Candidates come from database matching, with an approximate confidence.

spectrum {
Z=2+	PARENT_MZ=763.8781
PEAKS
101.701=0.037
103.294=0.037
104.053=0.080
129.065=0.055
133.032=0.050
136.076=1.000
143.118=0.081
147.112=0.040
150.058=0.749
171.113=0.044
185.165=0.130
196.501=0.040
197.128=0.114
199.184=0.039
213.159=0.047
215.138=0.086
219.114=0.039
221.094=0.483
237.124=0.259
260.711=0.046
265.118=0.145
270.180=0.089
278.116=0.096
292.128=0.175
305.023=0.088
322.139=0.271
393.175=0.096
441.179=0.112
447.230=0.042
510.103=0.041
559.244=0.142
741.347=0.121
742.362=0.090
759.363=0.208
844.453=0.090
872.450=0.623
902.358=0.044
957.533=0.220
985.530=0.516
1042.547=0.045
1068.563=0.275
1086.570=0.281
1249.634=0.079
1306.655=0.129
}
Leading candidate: REGTDLSIITYGAM
Probability: 99%
Next best: none close
Modified residues: none
Calculated monoisotopic mass: 1525.7446 Da
Bond coverage: 8 of 13
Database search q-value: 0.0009
Protein: Pyruvate dehydrogenase E1 component subunit beta (pdhB, P21882)
Taxon: Bacillus subtilis
Precursor neutral mass: 1525.742 Da
Order not shown by the fragments: R1-D5, L6-S7
Explained peaks: immonium Y at 136.076, y1 at 150.058, b8 at 872.450, b9 at 985.530, y2 at 221.094, b10 at 1086.570, b10-H2O at 1068.563, internal TYG at 322.139, internal TY-CO at 237.124, a9 at 957.533, b7 at 759.363, internal YGA at 292.128, internal TY at 265.118, b5 at 559.244, b12 at 1306.655, b7-H2O at 741.347, internal IT-H2O at 197.128, y4 at 441.179, y3 at 278.116, internal TYGA at 393.175, a8 at 844.453, internal IT at 215.138, immonium M at 104.053, b11 at 1249.634, internal GA at 129.065

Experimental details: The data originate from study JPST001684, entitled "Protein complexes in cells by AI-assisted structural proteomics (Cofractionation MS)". The sample under study is from Bacillus subtilis subsp. subtilis str. 168. Experimental condition: strain: 168. Digestion was done with trypsin. The mass spectrometer used for acquisition was Q Exactive.